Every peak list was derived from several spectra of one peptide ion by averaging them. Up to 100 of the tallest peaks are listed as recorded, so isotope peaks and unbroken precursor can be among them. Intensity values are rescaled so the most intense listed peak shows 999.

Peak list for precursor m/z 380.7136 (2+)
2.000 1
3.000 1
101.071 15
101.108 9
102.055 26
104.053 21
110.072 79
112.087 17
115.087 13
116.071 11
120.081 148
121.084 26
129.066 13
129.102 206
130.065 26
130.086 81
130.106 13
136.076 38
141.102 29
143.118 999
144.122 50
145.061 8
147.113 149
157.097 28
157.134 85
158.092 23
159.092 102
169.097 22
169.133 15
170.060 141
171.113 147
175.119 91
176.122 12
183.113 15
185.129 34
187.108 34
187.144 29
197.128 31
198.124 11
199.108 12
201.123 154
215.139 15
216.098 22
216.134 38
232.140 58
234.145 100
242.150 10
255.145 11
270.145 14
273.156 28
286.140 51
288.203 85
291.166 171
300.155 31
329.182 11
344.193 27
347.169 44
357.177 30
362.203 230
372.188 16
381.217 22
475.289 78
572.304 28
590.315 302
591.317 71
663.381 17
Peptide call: GIDIAGSK (confidence 99%)
PTMs: none
Chemical formula: C32H57N9O12
Labelled peaks: a2+ (143.118), y6+ (590.315), y4+ (362.203), y1-H2O+ (129.102), y3+ (291.166), y1+ (147.113), b2+ (171.113), y2+ (234.145), int. IA-CO (157.134), y1-NH3+ (130.086), y5+ (475.289), y6+ 13C (591.317), b3+ (286.140), a2+ 13C (144.122), y2-H2O+ (216.134), int. IA (185.129), int. DIA (300.155), int. DIAG (357.177), y3-H2O+ (273.156), y6-H2O+ (572.304), y4-H2O+ (344.193), int. AGS (216.098), int. AG-CO (101.071), y1-H2O+ 13C (130.106), int. AG (129.066), int. IAGS (329.182), int. IAG (242.150), imm K (101.108), int. GS (145.061)

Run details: Material from Escherichia coli was analysed. Acquired with HCD fragmentation.